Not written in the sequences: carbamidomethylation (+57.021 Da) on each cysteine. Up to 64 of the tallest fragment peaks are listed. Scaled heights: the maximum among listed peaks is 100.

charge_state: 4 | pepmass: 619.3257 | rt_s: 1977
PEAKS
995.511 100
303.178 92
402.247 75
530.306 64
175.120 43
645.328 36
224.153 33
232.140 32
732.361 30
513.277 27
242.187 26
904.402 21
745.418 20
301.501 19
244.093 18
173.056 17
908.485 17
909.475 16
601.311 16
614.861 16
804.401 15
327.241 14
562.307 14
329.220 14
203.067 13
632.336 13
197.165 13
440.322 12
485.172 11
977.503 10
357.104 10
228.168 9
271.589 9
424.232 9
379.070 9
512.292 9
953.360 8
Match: KVVITKDETTIVDGAGDSDQVAGR 0.99
Mods: none
Monoisotopic mass: 2473.2660 Da
Precursor mass error: +3.1 ppm
Stretches of unproven order: K1-V2, T5-I11, V12-A15, G16-D17
Matched peaks:
173.056: int(DG)
175.120: y1
203.067: int(DS)
228.168: b2
232.140: y2
244.093: int(DQ)
303.178: y3
327.241: b3
402.247: y4
440.322: b4
513.277: y5-NH3
530.306: y5
614.861: b11 2+
645.328: y6
732.361: y7
904.402: y9
Likely co-fragmented peptide: LKSYLESQLR/2 at m/z 618.85, with b2 242.187, b3 329.220, y5 632.336, y6 745.418, y7 908.485, y8 995.511

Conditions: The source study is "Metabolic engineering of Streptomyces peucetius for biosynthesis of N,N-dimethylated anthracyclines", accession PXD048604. Sample origin: Streptomyces peucetius subsp. caesius. The sample was digested using trypsin. Note that the data were acquired on Q Exactive HF with HCD fragmentation.